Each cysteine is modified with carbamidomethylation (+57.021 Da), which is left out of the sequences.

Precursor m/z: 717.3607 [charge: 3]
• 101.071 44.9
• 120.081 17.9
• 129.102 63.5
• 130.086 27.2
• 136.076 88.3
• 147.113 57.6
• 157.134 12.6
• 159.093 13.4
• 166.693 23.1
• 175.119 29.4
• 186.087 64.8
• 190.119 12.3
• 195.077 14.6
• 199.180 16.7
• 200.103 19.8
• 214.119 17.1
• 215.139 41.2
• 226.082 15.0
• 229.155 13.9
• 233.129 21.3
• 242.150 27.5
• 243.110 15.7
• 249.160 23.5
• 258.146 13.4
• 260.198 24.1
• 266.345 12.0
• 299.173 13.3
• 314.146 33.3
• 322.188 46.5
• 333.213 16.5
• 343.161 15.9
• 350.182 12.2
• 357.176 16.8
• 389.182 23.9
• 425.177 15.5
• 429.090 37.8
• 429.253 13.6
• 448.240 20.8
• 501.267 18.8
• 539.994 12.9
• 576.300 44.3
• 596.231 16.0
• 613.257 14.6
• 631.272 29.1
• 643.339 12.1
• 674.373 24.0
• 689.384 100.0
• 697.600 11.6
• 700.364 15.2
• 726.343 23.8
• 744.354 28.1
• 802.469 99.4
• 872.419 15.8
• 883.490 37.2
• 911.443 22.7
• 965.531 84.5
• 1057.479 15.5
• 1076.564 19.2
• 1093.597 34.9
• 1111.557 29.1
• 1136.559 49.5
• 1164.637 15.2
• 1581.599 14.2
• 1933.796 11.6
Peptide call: TGTQDQIQNAQYLLQN[Deamidated]SVK, near certain
Modifications: deamidation on N16
Precursor mass error: -2.3 ppm
Bonds covered: 12 of 18
Taxon: Homo sapiens
Order not fixed by the main ion series: T1-Q6, S17-V18
Fragment matches:
689.384 y(6)
802.469 y(7)
136.076 imm. Y
965.531 y(8)
186.087 int(NA)
129.102 y(1)-18
147.113 y(1)
101.071 imm. Q
576.300 y(5)
1093.597 y(9)
314.146 int(QNA)
631.272 b(6)
744.354 b(7)
242.150 int(QI)
130.086 y(1)-17
726.343 b(7)-18
448.240 y(4)
200.103 int(AQ)
1076.564 y(9)-17
357.176 int(DQI)
333.213 y(3)
872.419 b(8)
243.110 int(QN)
1057.479 b(10)
1164.637 y(10)
613.257 b(6)-18
229.155 y(2)-17

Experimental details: Source species: Homo sapiens. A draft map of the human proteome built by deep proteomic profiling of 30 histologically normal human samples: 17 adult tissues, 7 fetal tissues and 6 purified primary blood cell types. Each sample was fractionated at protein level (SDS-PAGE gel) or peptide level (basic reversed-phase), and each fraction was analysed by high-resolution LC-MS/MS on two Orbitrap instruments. The experiment used HCD for fragmentation.